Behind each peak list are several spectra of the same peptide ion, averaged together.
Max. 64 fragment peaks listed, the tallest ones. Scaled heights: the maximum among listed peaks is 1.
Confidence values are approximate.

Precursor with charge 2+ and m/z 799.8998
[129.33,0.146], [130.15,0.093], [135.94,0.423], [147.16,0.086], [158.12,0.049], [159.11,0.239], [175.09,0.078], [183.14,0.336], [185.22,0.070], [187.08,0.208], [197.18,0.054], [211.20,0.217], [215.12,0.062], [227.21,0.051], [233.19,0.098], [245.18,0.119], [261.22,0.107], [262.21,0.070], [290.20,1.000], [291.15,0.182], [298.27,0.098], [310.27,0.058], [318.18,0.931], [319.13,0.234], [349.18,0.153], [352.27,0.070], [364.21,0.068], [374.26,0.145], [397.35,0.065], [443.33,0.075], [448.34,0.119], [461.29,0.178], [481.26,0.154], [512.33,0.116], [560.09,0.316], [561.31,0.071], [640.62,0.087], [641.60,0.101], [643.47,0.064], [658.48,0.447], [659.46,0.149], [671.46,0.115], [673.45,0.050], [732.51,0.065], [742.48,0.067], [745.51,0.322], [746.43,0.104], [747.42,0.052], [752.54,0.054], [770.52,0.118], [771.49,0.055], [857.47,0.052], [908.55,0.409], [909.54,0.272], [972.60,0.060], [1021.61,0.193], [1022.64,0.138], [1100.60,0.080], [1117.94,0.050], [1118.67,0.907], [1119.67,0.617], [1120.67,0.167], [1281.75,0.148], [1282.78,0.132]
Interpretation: MWYPIYSPLVSDK
ID confidence: secure
Chemical formula: C77H111N15O20S
Interpreted peaks:
y1	147.16
y2	262.21
y3	349.18
y4	448.34
y6	658.48
y7	745.51
y8	908.55
y9	1021.61
y10	1118.67
y10 2+	560.09
y11	1281.75
y11 2+	641.60
b2	318.18
b3	481.26
y2-NH3	245.18
y10-H2O	1100.60
b5-H2O	673.45
a2	290.20
W immonium	159.11
y6 13C	659.46
y7 13C	746.43
y8 13C	909.54
y9 13C	1022.64
y10 13C	1119.67
y11 13C	1282.78

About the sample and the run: Taxonomy: Zea mays. Acquired with HCD fragmentation. Low-resolution MS/MS; allow 0.5 m/z on fragment masses.